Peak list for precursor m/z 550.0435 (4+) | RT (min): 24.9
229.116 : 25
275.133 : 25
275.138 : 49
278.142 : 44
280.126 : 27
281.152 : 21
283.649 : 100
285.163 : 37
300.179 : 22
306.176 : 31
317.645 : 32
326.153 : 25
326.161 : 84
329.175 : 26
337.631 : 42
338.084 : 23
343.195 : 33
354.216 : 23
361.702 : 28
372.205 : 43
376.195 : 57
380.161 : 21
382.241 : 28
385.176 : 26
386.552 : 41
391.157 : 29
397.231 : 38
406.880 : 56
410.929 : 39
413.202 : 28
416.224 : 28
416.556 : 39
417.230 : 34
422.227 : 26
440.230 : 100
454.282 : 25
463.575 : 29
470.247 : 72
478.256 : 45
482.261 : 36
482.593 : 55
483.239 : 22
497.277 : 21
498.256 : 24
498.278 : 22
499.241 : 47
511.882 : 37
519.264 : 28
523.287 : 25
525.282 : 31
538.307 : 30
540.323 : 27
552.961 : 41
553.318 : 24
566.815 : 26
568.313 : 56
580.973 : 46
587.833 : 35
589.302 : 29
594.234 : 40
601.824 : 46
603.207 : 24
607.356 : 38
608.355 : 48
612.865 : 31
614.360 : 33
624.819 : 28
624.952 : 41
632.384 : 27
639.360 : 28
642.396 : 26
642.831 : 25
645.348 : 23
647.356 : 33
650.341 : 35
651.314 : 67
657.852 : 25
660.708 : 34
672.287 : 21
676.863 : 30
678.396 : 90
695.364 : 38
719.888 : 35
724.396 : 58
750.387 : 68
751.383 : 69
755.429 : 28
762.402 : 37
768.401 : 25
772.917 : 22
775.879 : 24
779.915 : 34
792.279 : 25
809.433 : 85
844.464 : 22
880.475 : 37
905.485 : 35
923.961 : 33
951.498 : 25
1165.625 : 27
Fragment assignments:
b3++	229.116
y2+	281.152
b5-NH3++	317.645
b5++	326.161
b11+++	416.224
b11+++ iso1	416.556
b13+++	463.575
internal PGKVD	497.277
internal PGKVDA	568.313
y17+++	580.973
y5+	607.356
y12++	647.356
b12-H2O++	650.341
b5+	651.314
y6+	678.396
y14++	724.396
b6+	750.387
b14-H2O++	751.383
y7+	809.433
y8+	880.475
y9+	951.498
y11+	1165.625
Call: RNWHGVPGKVDAAMAGRIYV, probability 99%
From protein: Vitronectin (Vtn, P29788); Species: Mus musculus; Observed mass: 2196.145 Da; Order taken from the database: R1-W3, H4-G5, P7-G8, V10-D11, G16-I18, Y19-V20

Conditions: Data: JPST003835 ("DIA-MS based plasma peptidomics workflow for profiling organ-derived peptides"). Taxon: Mus musculus. Experimental condition: material: plasma; extract: endogenous peptide extract. Protease digestion: not performed. Instrument | timsTOF HT.